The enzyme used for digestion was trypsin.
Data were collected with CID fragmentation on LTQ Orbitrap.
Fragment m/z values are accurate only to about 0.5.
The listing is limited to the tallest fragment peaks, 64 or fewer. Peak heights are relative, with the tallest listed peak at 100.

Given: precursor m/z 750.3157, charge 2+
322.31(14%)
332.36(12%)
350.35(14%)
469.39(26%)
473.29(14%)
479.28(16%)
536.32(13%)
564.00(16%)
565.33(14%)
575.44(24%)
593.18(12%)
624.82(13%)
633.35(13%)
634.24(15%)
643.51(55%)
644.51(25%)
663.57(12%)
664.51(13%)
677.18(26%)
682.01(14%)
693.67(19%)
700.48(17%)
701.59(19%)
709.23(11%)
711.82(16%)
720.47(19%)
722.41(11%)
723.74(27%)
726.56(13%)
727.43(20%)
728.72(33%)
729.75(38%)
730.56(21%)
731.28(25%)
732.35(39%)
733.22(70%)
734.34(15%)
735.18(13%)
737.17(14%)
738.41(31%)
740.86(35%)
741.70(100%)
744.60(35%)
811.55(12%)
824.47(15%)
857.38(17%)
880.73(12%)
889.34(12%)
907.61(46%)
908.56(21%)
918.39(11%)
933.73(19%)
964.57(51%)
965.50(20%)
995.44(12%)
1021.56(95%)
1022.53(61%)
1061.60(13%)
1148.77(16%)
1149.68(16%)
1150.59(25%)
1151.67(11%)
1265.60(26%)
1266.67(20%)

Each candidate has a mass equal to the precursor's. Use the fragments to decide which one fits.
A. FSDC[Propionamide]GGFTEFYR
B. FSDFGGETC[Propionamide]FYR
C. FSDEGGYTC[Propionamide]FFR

C

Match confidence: probable, 90%
Peak labels:
y(2) or a(3)	322.31
b(3)	350.35
y(3)	469.39
b(4)	479.28
b(5)	536.32
a(6)	565.33
y(10)++	633.35
y(4)	643.51
y(4) M+1	644.51
y(5)-NH3	727.43
b(7)-H2O	738.41
prec-H2O++	741.70
y(5)	744.60
b(8)	857.38
y(6)	907.61
y(6) M+1	908.56
y(7)	964.57
y(7) M+1	965.50
y(8)	1021.56
y(8) M+1	1022.53
y(9)	1150.59
y(9) M+1	1151.67
y(10)	1265.60
y(10) M+1	1266.67